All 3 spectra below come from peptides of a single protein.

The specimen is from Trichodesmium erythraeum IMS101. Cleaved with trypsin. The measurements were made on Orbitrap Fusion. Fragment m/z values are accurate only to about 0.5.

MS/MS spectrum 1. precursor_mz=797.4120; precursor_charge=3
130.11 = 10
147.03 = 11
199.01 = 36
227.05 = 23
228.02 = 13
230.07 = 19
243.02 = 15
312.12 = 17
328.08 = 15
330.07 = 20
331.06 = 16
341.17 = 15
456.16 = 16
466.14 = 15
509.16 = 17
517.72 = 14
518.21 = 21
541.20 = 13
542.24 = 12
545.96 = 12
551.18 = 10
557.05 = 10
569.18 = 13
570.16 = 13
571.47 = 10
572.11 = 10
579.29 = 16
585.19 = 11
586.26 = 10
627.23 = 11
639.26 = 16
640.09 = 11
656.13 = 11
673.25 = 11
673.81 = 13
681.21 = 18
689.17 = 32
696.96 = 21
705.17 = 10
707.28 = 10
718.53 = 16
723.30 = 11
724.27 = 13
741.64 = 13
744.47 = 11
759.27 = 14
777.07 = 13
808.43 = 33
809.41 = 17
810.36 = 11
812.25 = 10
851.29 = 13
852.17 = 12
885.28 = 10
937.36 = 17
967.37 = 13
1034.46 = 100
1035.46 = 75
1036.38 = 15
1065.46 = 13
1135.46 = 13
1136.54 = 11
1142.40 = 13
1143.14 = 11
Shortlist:
  LLNQTQNSQDLTPETQLATFK (0.99)
Peaks accounted for:
147.03 → y1
466.14 → y4
579.29 → y5
707.28 → y6
808.43 → y7
937.36 → y8
1034.46 → y9
517.72 → y9++
1135.46 → y10
227.05 → b2
341.17 → b3
1142.40 → b10
199.01 → a2
809.41 → y7 isotope
1035.46 → y9 isotope
1136.54 → y10 isotope

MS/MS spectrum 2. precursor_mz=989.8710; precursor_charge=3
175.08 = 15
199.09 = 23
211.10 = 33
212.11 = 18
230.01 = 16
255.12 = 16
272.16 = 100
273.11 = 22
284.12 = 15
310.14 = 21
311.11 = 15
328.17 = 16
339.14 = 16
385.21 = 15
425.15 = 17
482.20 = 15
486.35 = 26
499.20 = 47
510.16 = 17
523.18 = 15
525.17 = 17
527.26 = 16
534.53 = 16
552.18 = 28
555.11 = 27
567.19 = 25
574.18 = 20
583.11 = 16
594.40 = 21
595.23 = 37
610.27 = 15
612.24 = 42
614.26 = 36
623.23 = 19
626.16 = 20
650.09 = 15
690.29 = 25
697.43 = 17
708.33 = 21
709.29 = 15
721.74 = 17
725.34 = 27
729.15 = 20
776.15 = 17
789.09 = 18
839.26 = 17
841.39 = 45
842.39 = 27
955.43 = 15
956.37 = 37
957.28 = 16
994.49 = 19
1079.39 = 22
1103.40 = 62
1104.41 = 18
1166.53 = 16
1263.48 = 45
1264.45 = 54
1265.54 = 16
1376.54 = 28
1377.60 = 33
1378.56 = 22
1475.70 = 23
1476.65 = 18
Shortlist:
  IITNLGIISAASQPIVLC[+57.0215]FDNLDNIPR (0.99)
Peaks accounted for:
175.08 → y1
272.16 → y2
385.21 → y3
499.20 → y4
614.26 → y5
841.39 → y7
956.37 → y8
1103.40 → y9
552.18 → y9++
1263.48 → y10
1376.54 → y11
1475.70 → y12
328.17 → b3
555.11 → b5
612.24 → b6
725.34 → b7
690.29 → b14++
482.20 → y4-NH3
310.14 → b3-H2O
425.15 → b4-NH3
595.23 → b6-NH3
708.33 → b7-NH3
199.09 → a2
527.26 → a5
842.39 → y7 isotope
957.28 → y8 isotope
1104.41 → y9 isotope
1476.65 → y12 isotope

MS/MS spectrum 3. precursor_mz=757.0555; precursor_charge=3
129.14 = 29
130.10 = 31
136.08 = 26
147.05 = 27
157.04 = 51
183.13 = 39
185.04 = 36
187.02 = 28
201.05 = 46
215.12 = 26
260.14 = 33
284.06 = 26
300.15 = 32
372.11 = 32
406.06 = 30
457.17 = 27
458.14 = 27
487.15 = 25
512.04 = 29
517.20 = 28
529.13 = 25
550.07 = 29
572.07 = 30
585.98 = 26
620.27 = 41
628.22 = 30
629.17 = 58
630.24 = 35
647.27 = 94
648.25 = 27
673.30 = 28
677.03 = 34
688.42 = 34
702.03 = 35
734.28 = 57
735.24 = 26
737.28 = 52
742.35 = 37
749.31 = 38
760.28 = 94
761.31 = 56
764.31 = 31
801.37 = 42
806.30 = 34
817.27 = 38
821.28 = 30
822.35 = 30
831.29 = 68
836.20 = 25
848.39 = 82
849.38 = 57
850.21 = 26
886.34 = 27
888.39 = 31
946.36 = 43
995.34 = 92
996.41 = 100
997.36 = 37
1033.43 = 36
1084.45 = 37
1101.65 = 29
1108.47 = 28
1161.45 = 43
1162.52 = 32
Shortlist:
  KFEEIIGESQIFNNC[+57.0215]SLLK (0.99)
Peaks accounted for:
147.05 → y1
260.14 → y2
187.02 → y3++
620.27 → y5
734.28 → y6
848.39 → y7
995.34 → y8
1108.47 → y9
647.27 → b5
760.28 → b6
817.27 → b7
946.36 → b8
1033.43 → b9
1161.45 → b10
742.35 → b6-H2O
517.20 → b9++ or b4-NH3
648.25 → b5 isotope
735.24 → y6 isotope
761.31 → b6 isotope
849.38 → y7 isotope
1162.52 → b10 isotope

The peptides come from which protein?
Orc1-like AAA ATPase domain-containing protein (Tery_0152, Q11A27).

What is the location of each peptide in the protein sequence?
IITNLGIISAASQPIVLCFDNLDNIPR (218-244), LLNQTQNSQDLTPETQLATFK (371-391), KFEEIIGESQIFNNCSLLK (557-575).

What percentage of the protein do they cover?
67 of the 664 residues, or 10%.